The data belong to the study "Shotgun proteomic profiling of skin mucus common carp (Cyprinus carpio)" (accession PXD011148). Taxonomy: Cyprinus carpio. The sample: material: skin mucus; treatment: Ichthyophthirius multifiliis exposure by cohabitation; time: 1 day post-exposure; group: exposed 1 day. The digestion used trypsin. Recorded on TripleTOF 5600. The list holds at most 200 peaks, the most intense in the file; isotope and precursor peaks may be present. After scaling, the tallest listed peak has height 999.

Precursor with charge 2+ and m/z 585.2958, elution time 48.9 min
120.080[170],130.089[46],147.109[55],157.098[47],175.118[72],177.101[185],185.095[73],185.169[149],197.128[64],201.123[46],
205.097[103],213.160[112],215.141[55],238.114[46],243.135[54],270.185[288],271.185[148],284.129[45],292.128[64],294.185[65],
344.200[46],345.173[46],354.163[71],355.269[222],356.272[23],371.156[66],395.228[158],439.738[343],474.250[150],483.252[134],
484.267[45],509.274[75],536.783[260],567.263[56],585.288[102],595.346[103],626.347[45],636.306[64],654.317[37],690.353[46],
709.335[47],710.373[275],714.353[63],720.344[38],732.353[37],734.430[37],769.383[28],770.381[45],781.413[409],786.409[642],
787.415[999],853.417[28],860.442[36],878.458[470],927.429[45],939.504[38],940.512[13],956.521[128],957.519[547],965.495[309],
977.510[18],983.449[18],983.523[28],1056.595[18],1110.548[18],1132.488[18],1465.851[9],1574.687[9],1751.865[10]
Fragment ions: 294.185 is y2 +FK, 395.228 is y3 +T, 595.346 is y5 +SL, 710.373 is y6 +D, 781.413 is y7 +A, 878.458 is y8 +P, 439.738 is y8^2, 965.495 is y9 +S, 483.252 is y9^2, 205.097 is b2 +GF, 292.128 is b3 +S, 860.442 is y8-18, 474.250 is y9-18^2, 177.101 is a2, 371.156 is int SPAD, 585.288 is int PADSLT, 120.080 is Imm-F
ID: GFSPADSLTFK
Confidence in the match: 99%
Modifications: none; Error: +0.5 ppm; Intensity explained: 38%; Backbone bonds with an ion: 7 of 10; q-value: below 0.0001; Neutral mass: 1168.577 Da; Stretches of unproven order: G1-F2, S7-L8, F10-K11